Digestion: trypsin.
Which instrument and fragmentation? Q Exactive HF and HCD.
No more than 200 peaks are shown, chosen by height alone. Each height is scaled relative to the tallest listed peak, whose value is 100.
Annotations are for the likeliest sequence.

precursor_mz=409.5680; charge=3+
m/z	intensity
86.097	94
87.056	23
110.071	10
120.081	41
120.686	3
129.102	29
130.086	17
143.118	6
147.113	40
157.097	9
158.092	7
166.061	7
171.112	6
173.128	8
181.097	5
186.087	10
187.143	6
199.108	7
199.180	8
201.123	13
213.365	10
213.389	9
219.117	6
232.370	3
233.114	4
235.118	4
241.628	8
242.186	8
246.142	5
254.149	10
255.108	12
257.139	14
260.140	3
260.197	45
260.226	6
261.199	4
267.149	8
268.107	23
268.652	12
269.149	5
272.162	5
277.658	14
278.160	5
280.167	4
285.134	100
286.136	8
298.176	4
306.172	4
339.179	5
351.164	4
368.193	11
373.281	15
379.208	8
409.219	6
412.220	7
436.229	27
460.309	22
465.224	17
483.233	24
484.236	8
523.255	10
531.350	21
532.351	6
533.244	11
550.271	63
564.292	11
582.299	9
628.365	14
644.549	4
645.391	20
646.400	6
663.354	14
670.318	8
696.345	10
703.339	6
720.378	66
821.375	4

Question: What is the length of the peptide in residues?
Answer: Residues: 11.

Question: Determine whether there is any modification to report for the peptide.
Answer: No, none.

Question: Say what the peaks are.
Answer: y1 +K at 147.113, y2 +L at 260.197, y3 +I at 373.281, y3++ at 187.143, y4 +S at 460.309, y5 +A at 531.350, y6 +N at 645.391, b2 +FH at 285.134, b4 +PT at 483.233, b5 +V at 582.299, b6 +N at 696.345, y1-H2O at 129.102, y1-NH3 at 130.086, y2-H2O at 242.186, y6-NH3 at 628.365, b4-H2O at 465.224, b4-H2O++ at 233.114, b5-H2O at 564.292, a2 at 257.139, int. NA-CO at 158.092, int. PT-CO at 171.112, int. TV-CO at 173.128, int. PT-H2O at 181.097, int. NA at 186.087, int. PT at 199.108, int. TV at 201.123, int. HP at 235.118, int. ASI-H2O at 254.149, int. ASI at 272.162, int. PTV-H2O at 280.167, int. PTV at 298.176, int. PTVN at 412.220, immonium L/I at 86.097, immonium N at 87.056, immonium H at 110.071, immonium F at 120.081, y2 iso1 at 261.199, b2 iso1 at 286.136, b4 iso1 at 484.236, y5 iso1 at 532.351, y6 iso1 at 646.400

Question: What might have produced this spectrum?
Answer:
* FHPTVNASILK, 99%
Likely also present: VGINGFGR, 2+, precursor 410.23. Ions: b2 at 157.097, y3 at 379.208, y4 at 436.229, y5 at 550.271, y6 at 663.354, y7 at 720.378